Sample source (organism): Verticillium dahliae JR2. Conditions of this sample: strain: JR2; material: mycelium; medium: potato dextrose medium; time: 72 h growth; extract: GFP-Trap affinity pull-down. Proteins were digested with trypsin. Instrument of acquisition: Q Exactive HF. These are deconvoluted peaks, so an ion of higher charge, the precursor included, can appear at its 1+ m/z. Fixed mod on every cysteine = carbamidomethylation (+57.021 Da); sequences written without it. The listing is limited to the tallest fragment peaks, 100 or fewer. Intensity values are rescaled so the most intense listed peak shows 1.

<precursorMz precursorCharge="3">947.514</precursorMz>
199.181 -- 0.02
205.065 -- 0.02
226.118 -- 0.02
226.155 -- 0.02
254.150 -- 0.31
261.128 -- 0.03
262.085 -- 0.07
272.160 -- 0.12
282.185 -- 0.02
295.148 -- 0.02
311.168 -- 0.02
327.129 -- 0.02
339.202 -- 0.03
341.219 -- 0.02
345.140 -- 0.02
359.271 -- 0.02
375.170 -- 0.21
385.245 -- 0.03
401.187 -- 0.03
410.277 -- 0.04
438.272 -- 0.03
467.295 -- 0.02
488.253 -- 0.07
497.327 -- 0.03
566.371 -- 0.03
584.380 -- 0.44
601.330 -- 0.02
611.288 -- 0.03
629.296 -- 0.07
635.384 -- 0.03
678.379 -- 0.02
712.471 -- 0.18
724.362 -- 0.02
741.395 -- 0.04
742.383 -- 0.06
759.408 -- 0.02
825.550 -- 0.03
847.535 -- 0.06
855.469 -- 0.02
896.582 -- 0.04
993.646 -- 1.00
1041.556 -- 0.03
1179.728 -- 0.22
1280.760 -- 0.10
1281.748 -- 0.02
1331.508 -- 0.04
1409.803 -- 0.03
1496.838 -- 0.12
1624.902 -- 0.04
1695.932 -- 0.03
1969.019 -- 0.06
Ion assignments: 359.271 (y3 +LVK); 584.380 (y5 +PQ); 712.471 (y6 +K); 825.550 (y7 +I); 896.582 (y8 +A); 993.646 (y9 +P); 497.327 (y9²⁺); 1179.728 (y10 +W); 1280.760 (y11 +T); 1409.803 (y12 +E); 1496.838 (y13 +S); 1624.902 (y14 +Q); 1695.932 (y15 +A); 1969.019 (y18 +SDA); 1041.556 (y19²⁺ +L); 272.160 (b3 +GTI); 385.245 (b4 +I); 759.408 (b7 +M(+15.99)NL); 254.150 (b3-H2O); 629.296 (b6-NH3); 741.395 (b7-H2O); 742.383 (b7-NH3); 855.469 (b8-NH3); 226.118 (PQ internal); 226.155 (KP internal); 261.128 (IM(+15.99) internal); 262.085 (M(+15.99)N internal); 327.129 (QSE-H2O internal); 339.202 (PQL internal); 341.219 (NLL internal); 345.140 (QSE internal); 375.170 (IM(+15.99)N internal); 410.277 (PAIK internal); 438.272 (PQLV internal); 467.295 (IKPQ internal); 488.253 (IIM(+15.99)N internal); 635.384 (PAIKPQ internal)
Call: GTIIM(+15.99)NLLSDAAQSETWPAIKPQLVK (prob. 99%)
Modified residues: oxidation on M5
Calculated monoisotopic mass: 2839.5154 Da
Share of listed intensity explained: 91%
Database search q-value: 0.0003
Source protein: Ketol-acid reductoisomerase, mitochondrial (BJF96_g7234, A0A2J8BXJ1)
Protein positions: 145-170
Stretches of unproven order: G1-I3, M5-L7, S9-A11, P22-Q23, L24-K26